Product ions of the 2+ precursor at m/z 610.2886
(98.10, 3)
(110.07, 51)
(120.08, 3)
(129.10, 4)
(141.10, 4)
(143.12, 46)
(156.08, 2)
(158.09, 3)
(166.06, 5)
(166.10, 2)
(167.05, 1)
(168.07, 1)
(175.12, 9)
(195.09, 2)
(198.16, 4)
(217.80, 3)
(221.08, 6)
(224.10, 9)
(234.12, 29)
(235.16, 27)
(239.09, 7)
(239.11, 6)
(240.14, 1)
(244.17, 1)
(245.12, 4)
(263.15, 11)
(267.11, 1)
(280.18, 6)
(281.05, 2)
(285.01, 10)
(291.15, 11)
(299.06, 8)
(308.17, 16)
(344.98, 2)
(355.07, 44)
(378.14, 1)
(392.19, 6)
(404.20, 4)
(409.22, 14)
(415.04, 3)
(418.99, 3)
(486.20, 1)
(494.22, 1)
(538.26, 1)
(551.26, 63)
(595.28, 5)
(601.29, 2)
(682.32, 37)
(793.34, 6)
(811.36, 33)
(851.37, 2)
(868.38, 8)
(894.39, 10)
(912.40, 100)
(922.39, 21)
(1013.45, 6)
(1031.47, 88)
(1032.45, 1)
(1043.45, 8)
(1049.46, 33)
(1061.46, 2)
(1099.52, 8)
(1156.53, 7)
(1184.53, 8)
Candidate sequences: {"[Carbamidomethyl]-LHTESGEFSR": "75%", "another sequence or form": "25%"}
Fragment matches: 175.12 [y1]; 595.28 [y5]; 912.40 [y8]; 1049.46 [y9]; 308.17 [b2]; 409.22 [b3]; 538.26 [b4]; 682.32 [b6]; 811.36 [b7]; 158.09 [y1-NH3]; 245.12 [y2-NH3]; 392.19 [y3-NH3]; 894.39 [y8-H2O]; 793.34 [b7-H2O]; 143.12 [a1]; 280.18 [a2]; 601.29 [parent-H2O²⁺]; 239.11 [internal-HT]; 110.07 [Imm-H]; 120.08 [Imm-F]

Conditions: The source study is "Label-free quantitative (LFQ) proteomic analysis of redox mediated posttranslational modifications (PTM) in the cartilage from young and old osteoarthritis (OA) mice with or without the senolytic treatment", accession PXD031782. The biological source of the sample is Mus musculus. The study asks whether intra-articular senolytic treatment (UBX0101, a p53/MDM2 interaction inhibitor) changes oxidative post-translational modifications (advanced glycation and lipoxidation end products) and protein abundance in knee joint cartilage of young and aged mice with surgically induced osteoarthritis. Young (10 week) and aged (19 month) male mice received anterior cruciate ligament transection and then vehicle or UBX0101 injections, and cartilage proteins were analysed by label-free proteomics. The sample: strain: C57BL/6; material: knee joint cartilage; health: osteoarthritis (anterior cruciate ligament transection). The protein sample was treated with trypsin for digestion. Note that the instrument was Q Exactive HF.